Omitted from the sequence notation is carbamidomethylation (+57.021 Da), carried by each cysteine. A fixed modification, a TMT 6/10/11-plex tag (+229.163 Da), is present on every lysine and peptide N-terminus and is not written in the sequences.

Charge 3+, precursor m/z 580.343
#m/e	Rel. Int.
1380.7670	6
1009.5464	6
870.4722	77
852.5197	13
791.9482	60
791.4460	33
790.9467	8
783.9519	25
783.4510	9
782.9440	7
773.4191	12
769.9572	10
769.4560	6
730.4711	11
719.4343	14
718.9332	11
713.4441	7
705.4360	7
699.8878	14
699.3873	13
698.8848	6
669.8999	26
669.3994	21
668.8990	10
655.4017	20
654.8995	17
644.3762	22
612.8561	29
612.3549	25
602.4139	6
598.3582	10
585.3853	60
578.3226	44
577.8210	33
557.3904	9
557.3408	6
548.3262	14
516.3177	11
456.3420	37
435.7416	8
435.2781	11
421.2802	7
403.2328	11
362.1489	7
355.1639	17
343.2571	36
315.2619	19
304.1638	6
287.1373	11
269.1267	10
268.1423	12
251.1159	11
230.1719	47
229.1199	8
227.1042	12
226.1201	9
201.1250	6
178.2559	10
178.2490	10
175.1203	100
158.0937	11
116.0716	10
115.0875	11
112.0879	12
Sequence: ILEQRPEQIVER (99%)
Modified residues: only the fixed ones
Elemental formula: C73[13C]4H132N21[15N]O23
Monoisotopic mass: 1737.9940 Da
Matched intensity: 63%
Cleavages seen: 11 of 11
Precursor neutral mass: 1738.007 Da
Order not shown by the fragments: none
Peaks accounted for:
112.0879 → imm. R-NH3
158.0937 → y1-NH3
175.1203 → y1
201.1250 → internal VE-CO
227.1042 → internal PE
229.1199 → internal VE
230.1719 → tag ion
287.1373 → y2-NH3
304.1638 → y2
315.2619 → a1
343.2571 → b1
355.1639 → internal PEQ
403.2328 → y3
435.2781 → b5 2+
435.7416 → y7 2+
456.3420 → b2
516.3177 → y4
548.3262 → b7 2+
557.3904 → a3
577.8210 → y9 2+
578.3226 → y9 2+ isotope
585.3853 → b3
612.3549 → b8 2+
612.8561 → b8 2+ isotope
644.3762 → y5
668.8990 → b9 2+
698.8848 → y11 2+
713.4441 → b4
773.4191 → y6
852.5197 → b5-NH3
870.4722 → y7
1009.5464 → y8-NH3

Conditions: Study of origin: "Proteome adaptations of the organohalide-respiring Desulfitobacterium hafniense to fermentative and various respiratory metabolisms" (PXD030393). Taxon: Desulfitobacterium hafniense DCB-2. Recorded for this sample: strain: DCB-2; material: cells; extract: OFF-Gel peptide fraction; fraction: 03. The proteins had been digested by trypsin. Tandem mass spectra were obtained on Orbitrap Fusion Lumos by means of HCD fragmentation.